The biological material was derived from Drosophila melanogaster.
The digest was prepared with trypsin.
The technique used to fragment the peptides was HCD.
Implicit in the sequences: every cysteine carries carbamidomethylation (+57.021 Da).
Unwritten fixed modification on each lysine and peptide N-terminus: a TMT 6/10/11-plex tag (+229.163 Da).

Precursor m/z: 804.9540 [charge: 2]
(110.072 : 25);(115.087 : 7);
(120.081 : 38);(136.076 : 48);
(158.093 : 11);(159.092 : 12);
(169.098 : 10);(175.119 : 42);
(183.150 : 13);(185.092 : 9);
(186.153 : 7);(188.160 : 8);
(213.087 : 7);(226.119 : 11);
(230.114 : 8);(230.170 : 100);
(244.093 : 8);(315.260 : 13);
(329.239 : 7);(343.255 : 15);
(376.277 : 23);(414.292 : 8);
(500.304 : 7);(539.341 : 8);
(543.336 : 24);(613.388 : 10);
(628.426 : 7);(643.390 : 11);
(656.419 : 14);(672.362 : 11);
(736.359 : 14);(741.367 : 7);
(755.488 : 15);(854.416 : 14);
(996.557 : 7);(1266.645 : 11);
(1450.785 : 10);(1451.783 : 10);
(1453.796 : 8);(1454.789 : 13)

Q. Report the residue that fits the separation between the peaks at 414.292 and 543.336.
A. Peak-to-peak difference 129.044; matches glutamate (E), residue mass 129.043.

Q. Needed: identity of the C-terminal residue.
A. R, arginine.

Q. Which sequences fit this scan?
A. LAELVPAGQYYR
How sure: 0.98
Runners-up: n/a

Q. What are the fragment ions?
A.
230.170  intact tag
136.076  Y immonium
175.119  y1+
543.336  b3+
343.255  b1+
755.488  b5+
854.416  y7+
656.419  b4+
315.260  a1+
226.119  internal-PAG
158.093  y1-NH3+
1266.645  y11+
414.292  b2+
628.426  a4+

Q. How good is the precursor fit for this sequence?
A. The deviation from the calculated m/z of 804.9510 is +3.7 ppm.

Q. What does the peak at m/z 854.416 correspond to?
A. m/z: 854.416 | Ion: y7+ | Description: the last 7 residues (PAGQYYR), charge 1+

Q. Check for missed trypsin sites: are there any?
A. None were missed.

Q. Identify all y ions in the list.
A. y1, y7 and y11.